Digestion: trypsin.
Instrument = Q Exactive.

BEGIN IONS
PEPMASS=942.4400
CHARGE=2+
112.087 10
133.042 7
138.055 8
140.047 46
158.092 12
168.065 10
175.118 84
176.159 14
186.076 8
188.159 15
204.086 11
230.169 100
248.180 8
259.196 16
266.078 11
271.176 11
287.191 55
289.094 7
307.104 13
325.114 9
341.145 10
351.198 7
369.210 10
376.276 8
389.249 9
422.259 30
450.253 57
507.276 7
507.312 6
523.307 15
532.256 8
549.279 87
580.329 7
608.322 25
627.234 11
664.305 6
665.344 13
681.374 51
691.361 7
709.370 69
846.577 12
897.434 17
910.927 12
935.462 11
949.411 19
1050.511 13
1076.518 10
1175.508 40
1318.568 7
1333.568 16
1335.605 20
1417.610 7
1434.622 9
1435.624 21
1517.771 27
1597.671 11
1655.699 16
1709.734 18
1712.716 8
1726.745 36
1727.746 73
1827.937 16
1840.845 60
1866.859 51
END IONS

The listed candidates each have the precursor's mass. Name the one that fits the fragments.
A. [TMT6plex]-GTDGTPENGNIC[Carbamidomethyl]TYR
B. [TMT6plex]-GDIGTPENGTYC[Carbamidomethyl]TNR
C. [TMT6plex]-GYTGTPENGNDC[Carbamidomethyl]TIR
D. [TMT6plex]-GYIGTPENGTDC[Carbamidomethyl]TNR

Candidate C.

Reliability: confident
Ion assignments: 175.12 = y1; 389.25 = y3; 549.28 = y4; 664.31 = y5; 949.41 = y8; 1175.51 = y10; 1333.57 = y12; 1434.62 = y13; 1597.67 = y14; 287.19 = b1; 450.25 = b2; 608.32 = b4; 709.37 = b5; 935.46 = b7; 1335.61 = b11; 158.09 = y1-NH3; 271.18 = y2-NH3; 532.26 = y4-NH3; 691.36 = b5-H2O; 1318.57 = b11-NH3; 259.20 = a1; 422.26 = a2; 523.31 = a3; 580.33 = a4; 681.37 = a5; 341.15 = internal PEN; 627.23 = internal PENGND; 112.09 = R-NH3 immonium; 133.04 = C(cam) immonium; 230.17 = intact tag